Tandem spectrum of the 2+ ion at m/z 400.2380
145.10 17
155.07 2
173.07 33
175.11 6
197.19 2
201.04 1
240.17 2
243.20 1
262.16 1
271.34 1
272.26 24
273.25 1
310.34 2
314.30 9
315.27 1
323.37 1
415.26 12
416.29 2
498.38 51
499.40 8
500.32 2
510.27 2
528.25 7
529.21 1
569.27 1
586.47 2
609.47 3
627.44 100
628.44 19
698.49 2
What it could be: {"TAEILPR": "99%"}
Molecular formula: C35H62N10O11 | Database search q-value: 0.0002 | Neutral mass: 798.461 Da
Ion assignments:
145.10 17 a2
155.07 2 ?
173.07 33 b2
175.11 6 y1
197.19 2 ?
201.04 1 ?
240.17 2 ?
243.20 1 ?
262.16 1 ?
271.34 1 ?
272.26 24 y2
273.25 1 ?
310.34 2 ?
314.30 9 y5^2+
315.27 1 ?
323.37 1 ?
415.26 12 b4
416.29 2 b4 M+1
498.38 51 y4
499.40 8 y4 M+1
500.32 2 ?
510.27 2 b5-18
528.25 7 b5
529.21 1 b5 M+1
569.27 1 ?
586.47 2 ?
609.47 3 y5-18
627.44 100 y5
628.44 19 y5 M+1
698.49 2 y6

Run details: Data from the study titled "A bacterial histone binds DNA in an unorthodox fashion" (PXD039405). Experimental condition: organism: Bdellovibrio bacteriovorus; material: cells; extract: sucrose gradient top fraction (soluble cytosolic proteins); method: LTQ Orbitrap Velos, CID, 120 min stepped gradient. The peptides come from proteins digested with trypsin. The spectra were recorded with CID fragmentation. Fragment tolerance: 0.5 m/z.